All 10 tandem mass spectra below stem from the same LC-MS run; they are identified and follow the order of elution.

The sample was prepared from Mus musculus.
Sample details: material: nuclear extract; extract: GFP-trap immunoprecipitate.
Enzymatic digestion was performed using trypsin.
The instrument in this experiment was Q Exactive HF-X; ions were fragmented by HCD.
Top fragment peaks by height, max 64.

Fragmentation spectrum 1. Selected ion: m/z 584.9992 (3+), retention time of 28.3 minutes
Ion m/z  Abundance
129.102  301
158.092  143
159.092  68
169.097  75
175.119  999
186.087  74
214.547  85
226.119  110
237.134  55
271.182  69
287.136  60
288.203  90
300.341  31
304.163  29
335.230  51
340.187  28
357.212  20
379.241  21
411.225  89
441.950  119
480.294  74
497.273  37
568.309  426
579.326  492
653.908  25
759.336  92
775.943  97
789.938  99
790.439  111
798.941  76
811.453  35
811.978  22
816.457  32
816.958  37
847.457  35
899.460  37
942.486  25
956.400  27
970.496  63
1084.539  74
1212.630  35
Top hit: NAEDRLSLANKPLRR
Confidence: very likely
Could also be: none
Mods: none
Bonds covered: 7 of 14
Residues the ladder does not order: N1-A2, D4-L8, P12-R14
Identified fragments: a2 at 158.09, y1 at 175.12, b2 at 186.09, y4++ at 271.18, a3 at 287.14, y5++ at 335.23, y12+++ at 480.29, prec-NH3+++ at 579.33, y11-NH3++ at 653.91, y13-NH3++ at 775.94, b14++ at 789.94, b14++ M+1 at 790.44, y14-NH3++ at 811.45, b8 at 899.46, b9 at 970.50, b10 at 1084.54, b11 at 1212.63

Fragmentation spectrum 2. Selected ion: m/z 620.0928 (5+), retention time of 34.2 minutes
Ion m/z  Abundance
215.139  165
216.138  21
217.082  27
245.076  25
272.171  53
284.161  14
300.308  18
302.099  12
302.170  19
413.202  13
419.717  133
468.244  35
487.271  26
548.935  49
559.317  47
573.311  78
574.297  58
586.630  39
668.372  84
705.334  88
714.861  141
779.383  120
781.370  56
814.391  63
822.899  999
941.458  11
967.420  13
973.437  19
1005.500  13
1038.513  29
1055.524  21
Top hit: ERRPGGAGGPPIGDEDEGGEASAEHPAVEPR
Confidence: very likely
Could also be: none
Mods: none
Bonds covered: 7 of 30
Residues the ladder does not order: E1-G9, P11-I12, G13-D16, E17-S22, A23-H25, P26-E29, P30-R31
Identified fragments: y2 at 272.17, int GDE at 302.10, b9++ at 419.72, b10++ at 468.24, b12++ at 573.31, y6 at 668.37, b16++ at 781.37, y9 at 1005.50

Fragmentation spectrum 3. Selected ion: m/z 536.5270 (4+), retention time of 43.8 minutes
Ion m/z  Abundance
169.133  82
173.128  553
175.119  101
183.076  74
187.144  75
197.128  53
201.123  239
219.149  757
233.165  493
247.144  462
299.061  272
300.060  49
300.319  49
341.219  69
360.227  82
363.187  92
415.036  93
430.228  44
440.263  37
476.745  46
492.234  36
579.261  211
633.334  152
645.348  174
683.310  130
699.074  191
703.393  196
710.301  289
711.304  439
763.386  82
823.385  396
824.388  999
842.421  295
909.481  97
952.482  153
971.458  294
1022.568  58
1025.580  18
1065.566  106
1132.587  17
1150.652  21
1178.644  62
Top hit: FLAQGTMEDKIYDRQVTK
Confidence: very likely
Could also be: none
Mods: none
Bonds covered: 6 of 17
Residues the ladder does not order: F1-Q4, G5-T6, M7-E8, Y12-K18
Identified fragments: a2 at 233.17, y10++ at 633.33, y12++ at 763.39, y14++ at 842.42, y7 at 909.48, y8 at 1022.57, y9 at 1150.65
Probably co-isolated: VFLMSESEK [z=2] - b2 at 247.14, b3 at 360.23, y3 at 363.19, y5 at 579.26, y6 at 710.30, y7 at 823.39

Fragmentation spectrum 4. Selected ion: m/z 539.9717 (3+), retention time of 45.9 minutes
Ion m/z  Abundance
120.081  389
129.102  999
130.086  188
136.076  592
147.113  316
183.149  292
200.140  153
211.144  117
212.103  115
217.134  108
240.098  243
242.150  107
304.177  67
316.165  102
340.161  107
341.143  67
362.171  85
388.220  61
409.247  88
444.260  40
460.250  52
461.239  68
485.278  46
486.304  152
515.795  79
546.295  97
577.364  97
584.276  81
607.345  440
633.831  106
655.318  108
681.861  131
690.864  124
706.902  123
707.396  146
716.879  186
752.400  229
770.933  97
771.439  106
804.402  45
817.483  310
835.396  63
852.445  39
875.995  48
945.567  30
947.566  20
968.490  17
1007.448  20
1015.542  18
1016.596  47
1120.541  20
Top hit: QQTPFAKPLPTYVK
Confidence: very likely
Could also be: none
Mods: none
Bonds covered: 6 of 13
Residues the ladder does not order: Q1-F5, P8-L9, P10-T11, Y12-V13
Identified fragments: F immonium at 120.08, y1-H2O at 129.10, y1-NH3 at 130.09, Y immonium at 136.08, y1 at 147.11, int PL-CO at 183.15, int AK at 200.14, int PL at 211.14, b2-NH3 at 240.10, y5++ at 304.18, int PFA at 316.17, b3-H2O at 340.16, b3-NH3 at 341.14, int PTY at 362.17, y3 at 409.25, int PFAK at 444.26, int PTYV at 461.24, b10-NH3++ at 546.30, b5-H2O at 584.28, y5 at 607.35, b6-H2O at 655.32, y7 at 817.48, y8 at 945.57, y9 at 1016.60

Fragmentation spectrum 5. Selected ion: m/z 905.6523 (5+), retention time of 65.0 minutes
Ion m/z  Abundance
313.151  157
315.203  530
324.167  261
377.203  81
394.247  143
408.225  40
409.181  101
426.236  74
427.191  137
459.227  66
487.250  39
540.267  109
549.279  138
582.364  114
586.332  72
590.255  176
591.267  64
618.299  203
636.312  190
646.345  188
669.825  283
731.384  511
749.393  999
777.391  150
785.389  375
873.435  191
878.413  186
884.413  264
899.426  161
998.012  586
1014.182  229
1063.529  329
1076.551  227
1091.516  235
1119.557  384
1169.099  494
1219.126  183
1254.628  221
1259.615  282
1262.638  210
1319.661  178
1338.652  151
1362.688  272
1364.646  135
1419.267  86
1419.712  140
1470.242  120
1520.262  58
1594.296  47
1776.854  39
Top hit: HSVPQSLPQSNYFTTLSNSVVNEPPRSYPSKEVSNIYTEK
Confidence: very likely
Could also be: none
Mods: none
Bonds covered: 11 of 39
Residues the ladder does not order: H1-V3, P4-Q5, P8-Y12, T14-V20, N22-E23, P24-I36, T38-K40
Identified fragments: int PQS at 313.15, b3 at 324.17, y3 at 377.20, int PQSL at 426.24, int PQSN at 427.19, y4 at 540.27, b5 at 549.28, int PQSNY at 590.26, b6-H2O at 618.30, b6 at 636.31, b12++ at 669.83, b7-H2O at 731.38, b7 at 749.39, y17++ at 998.01, y19++ at 1119.56, y20++ at 1169.10, b12 at 1338.65, y27++ at 1520.26

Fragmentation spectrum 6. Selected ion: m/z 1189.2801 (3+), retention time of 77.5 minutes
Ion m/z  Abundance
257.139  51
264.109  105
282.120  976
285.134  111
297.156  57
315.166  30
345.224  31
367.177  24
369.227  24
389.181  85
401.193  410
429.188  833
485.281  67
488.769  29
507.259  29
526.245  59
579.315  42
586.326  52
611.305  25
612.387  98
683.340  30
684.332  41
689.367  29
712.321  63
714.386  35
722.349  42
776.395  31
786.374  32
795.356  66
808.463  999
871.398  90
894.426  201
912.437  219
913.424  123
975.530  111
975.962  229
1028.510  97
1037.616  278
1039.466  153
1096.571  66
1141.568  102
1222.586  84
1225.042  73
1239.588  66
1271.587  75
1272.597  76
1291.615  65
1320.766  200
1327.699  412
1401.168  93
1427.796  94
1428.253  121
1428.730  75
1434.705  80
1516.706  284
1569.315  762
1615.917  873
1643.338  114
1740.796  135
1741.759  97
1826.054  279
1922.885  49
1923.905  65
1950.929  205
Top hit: SGHFPWTVPSQEYSHPLPPTPSVPQSLPGLAVR
Confidence: very likely
Could also be: none
Mods: none
Bonds covered: 11 of 32
Residues the ladder does not order: S1-H3, T7-V8, P9-H15, P16-L17, P18-T20, P21-V23, P24-L27, P28-L30, A31-R33
Identified fragments: int HF-CO at 257.14, b3-H2O at 264.11, b3 at 282.12, int HF at 285.13, y3 at 345.22, a4 at 401.19, b4 at 429.19, b5 at 526.25, int PPTPSV at 579.32, y6 at 612.39, b6 at 712.32, b7-H2O at 795.36, y16++ at 808.46, b8-H2O at 894.43, b8 at 912.44, b17++ at 975.96, y10 at 1037.62, y13 at 1320.77, y25++ at 1327.70, y29++ at 1569.32, y16 at 1615.92, b15 at 1740.80, y18 at 1826.05, b17 at 1950.93

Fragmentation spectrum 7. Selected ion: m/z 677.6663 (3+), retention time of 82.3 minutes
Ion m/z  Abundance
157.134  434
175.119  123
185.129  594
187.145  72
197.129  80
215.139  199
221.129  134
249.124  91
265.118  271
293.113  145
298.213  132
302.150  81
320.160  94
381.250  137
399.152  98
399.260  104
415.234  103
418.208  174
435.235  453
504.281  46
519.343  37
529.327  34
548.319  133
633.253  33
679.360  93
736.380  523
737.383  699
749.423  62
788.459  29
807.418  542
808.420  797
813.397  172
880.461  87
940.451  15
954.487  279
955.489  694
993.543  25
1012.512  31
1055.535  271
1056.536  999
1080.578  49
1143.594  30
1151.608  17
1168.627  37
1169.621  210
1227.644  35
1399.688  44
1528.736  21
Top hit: EYLPEGDFSIMTEMLKK
Confidence: very likely
Could also be: none
Mods: none
Bonds covered: 9 of 16
Residues the ladder does not order: E1-Y2, G6-D7, T12-K17
Identified fragments: a2 at 265.12, b2 at 293.11, y6 at 749.42, y14++ at 813.40, y7 at 880.46, y8 at 993.54, y9 at 1080.58, y10 at 1227.64, y12 at 1399.69, y13 at 1528.74
Probably co-isolated: ALITFAGMIPYR [z=2] - y1 at 175.12, b2 at 185.13, b3 at 298.21, b4 at 399.26, y3 at 435.24, y4 at 548.32, y5 at 679.36, y6 at 736.38, y7 at 807.42, y8 at 954.49, y9 at 1055.54

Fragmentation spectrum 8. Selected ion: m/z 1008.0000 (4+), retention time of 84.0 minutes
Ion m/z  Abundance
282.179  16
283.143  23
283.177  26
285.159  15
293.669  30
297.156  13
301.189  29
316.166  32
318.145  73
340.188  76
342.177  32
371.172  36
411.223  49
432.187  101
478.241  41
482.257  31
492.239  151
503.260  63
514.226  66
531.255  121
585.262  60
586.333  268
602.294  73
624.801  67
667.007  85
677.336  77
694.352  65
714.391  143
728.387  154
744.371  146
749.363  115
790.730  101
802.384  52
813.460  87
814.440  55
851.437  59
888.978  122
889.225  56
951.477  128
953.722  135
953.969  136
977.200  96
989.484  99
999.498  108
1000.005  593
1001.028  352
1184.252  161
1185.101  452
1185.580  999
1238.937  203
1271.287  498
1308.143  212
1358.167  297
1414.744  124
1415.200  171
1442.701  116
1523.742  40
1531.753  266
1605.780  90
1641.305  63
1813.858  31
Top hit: AFPYGNVAFPHLTSSAPSWPSLVDTTKQWDYYARR
Confidence: very likely
Could also be: none
Mods: none
Bonds covered: 11 of 34
Residues the ladder does not order: A1-P3, G5-V7, A8-F9, P10-L12, T13-A16, P17-W19, S21-L22, V23-D24, T25-D30, Y31-R35
Identified fragments: int NVA at 285.16, b3 at 316.17, int PYG at 318.15, int GNVA at 342.18, int PSW at 371.17, int PYGN at 432.19, int PYGNV at 531.26, int PYGNVA at 602.29, y16+++ at 667.01, y5 at 728.39, y11++ at 744.37, b7 at 749.36, b8-H2O at 802.38, y13++ at 851.44, y15++ at 951.48, y16++ at 1000.01, y31+++ at 1184.25, y19++ at 1185.10, y23++ at 1358.17, y26++ at 1531.75

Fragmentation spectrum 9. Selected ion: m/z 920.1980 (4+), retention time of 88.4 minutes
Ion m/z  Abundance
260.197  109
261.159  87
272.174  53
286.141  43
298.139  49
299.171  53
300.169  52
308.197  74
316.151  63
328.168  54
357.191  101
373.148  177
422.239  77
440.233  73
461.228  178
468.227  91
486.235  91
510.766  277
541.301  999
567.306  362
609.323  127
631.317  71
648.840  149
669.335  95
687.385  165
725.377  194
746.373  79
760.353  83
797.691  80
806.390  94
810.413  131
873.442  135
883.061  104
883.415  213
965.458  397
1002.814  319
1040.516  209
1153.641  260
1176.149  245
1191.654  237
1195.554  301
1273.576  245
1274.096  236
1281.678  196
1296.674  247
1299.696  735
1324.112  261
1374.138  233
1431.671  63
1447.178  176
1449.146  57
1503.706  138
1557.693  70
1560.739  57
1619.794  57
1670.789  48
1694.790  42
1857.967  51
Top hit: SVEGWILFVTGVHEEATEEDIHDKFAEYGEIK
Confidence: very likely
Could also be: none
Mods: none
Bonds covered: 10 of 31
Residues the ladder does not order: S1-E3, G4-W5, F8-V9, G11-V12, H13-D20, I21-E27, Y28-E30, I31-K32
Identified fragments: y2 at 260.20, int VEG at 286.14, b3-H2O at 298.14, b3 at 316.15, int GWI at 357.19, int EGW at 373.15, int EGWI at 486.24, y5 at 609.32, y12++ at 725.38, y23+++ at 883.06, y26+++ at 1002.81, y27+++ at 1040.52, y20++ at 1195.55, y22++ at 1273.58, y23++ at 1324.11, y25++ at 1447.18, y26++ at 1503.71

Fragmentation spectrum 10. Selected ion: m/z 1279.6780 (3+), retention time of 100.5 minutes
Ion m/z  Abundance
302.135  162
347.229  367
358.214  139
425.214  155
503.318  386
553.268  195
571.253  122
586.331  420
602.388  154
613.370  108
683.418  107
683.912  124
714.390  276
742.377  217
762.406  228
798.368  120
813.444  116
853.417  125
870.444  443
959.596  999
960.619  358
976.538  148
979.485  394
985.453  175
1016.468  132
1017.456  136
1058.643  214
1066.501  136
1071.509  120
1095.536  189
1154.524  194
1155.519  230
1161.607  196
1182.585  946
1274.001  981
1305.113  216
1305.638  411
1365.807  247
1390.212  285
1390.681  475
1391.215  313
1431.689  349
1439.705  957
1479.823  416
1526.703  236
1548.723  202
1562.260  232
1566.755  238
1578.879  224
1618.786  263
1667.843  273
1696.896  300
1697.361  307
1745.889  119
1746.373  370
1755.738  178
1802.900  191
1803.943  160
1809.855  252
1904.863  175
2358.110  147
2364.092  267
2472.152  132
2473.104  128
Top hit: EATWTMSNITAGRQDQIQQVVNHGLVPFLVGVLSK
Confidence: very likely
Could also be: none
Mods: none
Bonds covered: 10 of 34
Residues the ladder does not order: E1-T3, W4-Q18, Q19-V21, G24-L25, P27-L29, G31-V32, L33-K35
Identified fragments: b3 at 302.14, y3 at 347.23, y5 at 503.32, b5-H2O at 571.25, y6 at 602.39, int PFLVGV at 613.37, y13++ at 683.42, y9 at 959.60, b18++ at 1016.47, y10 at 1058.64, b19-H2O++ at 1071.51, prec-NH3+++ at 1274.00, b23++ at 1305.11, y13 at 1365.81, b26++ at 1439.71, b30++ at 1667.84, b32++ at 1745.89, b21 at 2358.11, b22 at 2472.15